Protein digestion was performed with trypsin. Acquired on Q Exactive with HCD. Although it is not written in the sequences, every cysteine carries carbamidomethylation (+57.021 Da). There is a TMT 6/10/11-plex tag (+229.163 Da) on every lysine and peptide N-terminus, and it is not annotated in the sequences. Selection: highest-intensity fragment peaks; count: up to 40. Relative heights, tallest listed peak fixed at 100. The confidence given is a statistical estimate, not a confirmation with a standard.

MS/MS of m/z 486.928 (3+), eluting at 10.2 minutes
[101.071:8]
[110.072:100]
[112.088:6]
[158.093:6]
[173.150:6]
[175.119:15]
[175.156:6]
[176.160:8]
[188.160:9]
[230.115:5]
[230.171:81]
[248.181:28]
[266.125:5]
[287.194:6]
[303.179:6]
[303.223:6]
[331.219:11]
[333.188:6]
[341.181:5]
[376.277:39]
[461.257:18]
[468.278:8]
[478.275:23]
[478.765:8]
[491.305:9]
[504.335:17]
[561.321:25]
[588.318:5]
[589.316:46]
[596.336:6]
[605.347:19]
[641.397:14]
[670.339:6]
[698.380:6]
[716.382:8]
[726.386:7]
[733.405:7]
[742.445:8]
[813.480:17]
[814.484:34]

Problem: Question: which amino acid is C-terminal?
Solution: Lysine [K].

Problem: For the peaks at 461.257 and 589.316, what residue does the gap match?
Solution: Between the peaks lies a gap of 128.059, matching glutamine (Q), for which the residue mass is 128.059.

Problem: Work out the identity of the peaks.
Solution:
376.277,y1+
491.305,y2+
605.347,y3+
303.179,y3++
733.405,y4+
461.257,b3+
589.316,b4+
588.318,y3-NH3+
716.382,y4-NH3+
561.321,a4+
266.125,QH internal
101.071,imm. Q
110.072,imm. H
230.171,intact tag

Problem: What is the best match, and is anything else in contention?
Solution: SSGQHQNDK
Assignment confidence: high, 99%

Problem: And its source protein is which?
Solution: Basigin (BSG, P35613), residues 367 to 375.

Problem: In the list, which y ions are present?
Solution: y1, y2, y3 and y4.

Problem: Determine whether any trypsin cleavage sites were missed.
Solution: Count: 0.

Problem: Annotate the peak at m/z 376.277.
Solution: At m/z 376.277 the ion is y1+, which denotes the last residue (K), charge 1+.